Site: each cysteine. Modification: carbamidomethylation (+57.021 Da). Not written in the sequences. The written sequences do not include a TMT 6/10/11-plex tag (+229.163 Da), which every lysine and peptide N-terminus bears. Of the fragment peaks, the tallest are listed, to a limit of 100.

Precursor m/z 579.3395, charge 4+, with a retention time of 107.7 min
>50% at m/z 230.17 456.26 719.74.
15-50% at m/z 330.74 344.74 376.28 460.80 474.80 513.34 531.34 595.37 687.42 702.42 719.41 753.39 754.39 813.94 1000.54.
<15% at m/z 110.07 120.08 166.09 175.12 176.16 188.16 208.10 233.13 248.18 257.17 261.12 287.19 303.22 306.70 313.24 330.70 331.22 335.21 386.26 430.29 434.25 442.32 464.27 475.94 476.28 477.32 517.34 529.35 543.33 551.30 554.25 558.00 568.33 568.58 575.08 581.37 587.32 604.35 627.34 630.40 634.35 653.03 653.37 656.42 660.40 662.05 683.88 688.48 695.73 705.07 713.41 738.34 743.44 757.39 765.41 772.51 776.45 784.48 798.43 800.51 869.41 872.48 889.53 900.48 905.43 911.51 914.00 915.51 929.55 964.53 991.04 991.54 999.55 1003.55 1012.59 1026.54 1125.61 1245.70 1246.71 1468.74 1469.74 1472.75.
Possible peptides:
1. TKPYIQVDIGGGQTK and a sodium ion in place of a proton (+21.982 Da), position not fixed by the fragments (probable, 90%)
Precursor neutral mass: 2313.329 Da
What each peak is: 376.28 = y1, 477.32 = y2, 776.45 = y6, 889.53 = y7, 1026.54 = y8, 1125.61 = y9, 627.34 = y10++, 683.88 = y11++, 765.41 = y12++, 813.94 = y13++, 662.05 = y14+++, 331.22 = b1, 688.48 = b2, 344.74 = b2++, 474.80 = b4++, 531.34 = b5++, 595.37 = b6++, 713.41 = b8++, 303.22 = a1, 575.08 = precursor-NH3++++, 738.34 = int. PYIQVD(+21.98), 230.17 = intact tag

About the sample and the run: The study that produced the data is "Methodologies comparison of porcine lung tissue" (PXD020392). The sample comes from Sus scrofa domesticus. Experimental condition: material: lung tissue; tmt mix: control and hydrogen sulfide inhalation lung samples; fraction: fraction 4. Cleavage enzyme: trypsin. The spectra come from Orbitrap Fusion Lumos, and fragmentation was by HCD.